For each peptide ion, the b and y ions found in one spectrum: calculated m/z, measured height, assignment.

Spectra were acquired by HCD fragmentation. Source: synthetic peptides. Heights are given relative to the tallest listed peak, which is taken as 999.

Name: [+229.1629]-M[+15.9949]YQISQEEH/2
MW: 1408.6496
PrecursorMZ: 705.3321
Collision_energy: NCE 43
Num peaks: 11
156.077 999 y1
285.119 70 y2
377.206 90 b1
414.162 20 y3
540.269 90 b2
542.221 20 y4
629.253 50 y5
668.328 210 b3
781.412 50 b4
868.444 40 b5
996.502 20 b6

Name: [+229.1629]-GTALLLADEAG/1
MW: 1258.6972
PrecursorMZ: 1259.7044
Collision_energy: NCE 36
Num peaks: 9
287.192 80 b1
388.239 250 b2
459.276 609 b3
572.361 999 b4
685.445 719 b5
798.529 220 b6
869.566 80 b7
984.593 160 b8
1113.635 50 b9

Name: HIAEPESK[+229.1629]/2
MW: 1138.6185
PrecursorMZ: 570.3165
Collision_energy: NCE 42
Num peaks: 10
251.150 557 b2
322.187 115 b3
376.276 192 y1
451.230 77 b4
463.308 403 y2
592.350 115 y3
689.403 999 y4
818.446 115 y5
889.483 442 y6
1002.567 58 y7

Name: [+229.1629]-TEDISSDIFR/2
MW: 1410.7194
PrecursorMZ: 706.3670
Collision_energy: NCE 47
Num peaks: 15
175.119 989 y1
322.187 170 y2
331.218 160 b1
435.271 549 y3
460.260 140 b2
550.298 30 y4
575.287 999 b3
637.330 30 y5
688.371 120 b4
724.362 50 y6
775.404 60 b5
837.446 110 y7
862.436 50 b6
952.473 20 y8
977.462 220 b7

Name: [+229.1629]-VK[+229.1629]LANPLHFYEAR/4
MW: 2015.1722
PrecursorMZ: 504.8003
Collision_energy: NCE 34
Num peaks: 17
175.119 30 y1
246.156 90 y2
343.752 20 b2^2
375.199 20 y3
400.294 50 b3^2
411.698 120 y6^2
435.812 130 b4^2
444.624 50 b8^3
492.834 999 b5^2
493.646 20 b9^3
516.767 10 y8^2
538.262 100 y4
541.360 110 b6^2
591.015 20 b11^3
597.902 240 b7^2
685.330 170 y5
822.389 130 y6

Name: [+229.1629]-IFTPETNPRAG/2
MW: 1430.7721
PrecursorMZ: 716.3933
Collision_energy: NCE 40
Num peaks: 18
147.076 20 y2
303.178 30 y3
343.254 999 b1
400.230 649 y4
421.212 10 y8^2
490.323 609 b2
514.273 110 y5
545.270 20 y10^2
591.370 699 b3
615.321 480 y6
643.359 110 b9^2
744.363 40 y7
817.466 220 b5
841.416 480 y8
918.513 110 b6
942.464 170 y9
1032.556 140 b7
1089.532 450 y10

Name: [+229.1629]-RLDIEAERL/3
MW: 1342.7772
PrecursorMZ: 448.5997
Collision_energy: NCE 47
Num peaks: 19
132.102 40 y1
193.639 320 b1^2
250.181 30 b2^2
288.203 110 y2
307.695 999 b3^2
364.237 50 b4^2
386.271 70 b1
417.246 40 y3
428.758 290 b5^2
464.277 40 b6^2
488.283 150 y4
499.355 30 b2
528.798 20 b7^2
614.382 80 b3
617.325 270 y5
727.466 10 b4
730.409 50 y6
845.436 60 y7
856.509 40 b5